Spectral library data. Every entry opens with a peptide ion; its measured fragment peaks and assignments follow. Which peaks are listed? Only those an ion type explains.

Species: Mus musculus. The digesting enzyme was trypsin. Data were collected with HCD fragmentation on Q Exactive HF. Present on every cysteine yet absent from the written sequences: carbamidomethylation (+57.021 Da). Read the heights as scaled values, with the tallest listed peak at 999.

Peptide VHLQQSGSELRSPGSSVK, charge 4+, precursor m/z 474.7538
101.0710	441 (imm Q)
102.0552	286 (imm E)
110.0712	581 (imm H)
129.1020	927 (y1-H2O)
130.0859	559 (y1-NH3)
147.1124	804 (y1)
237.1340	999 (b2)
350.2179	778 (b3)
465.7709	174 (y9 2+)
478.2743	434 (b4)
573.8116	174 (y11 2+)
574.3124	205 (y6)
602.3189	373 (y12 2+)
817.4499	337 (y8)
Posterior probability: 99%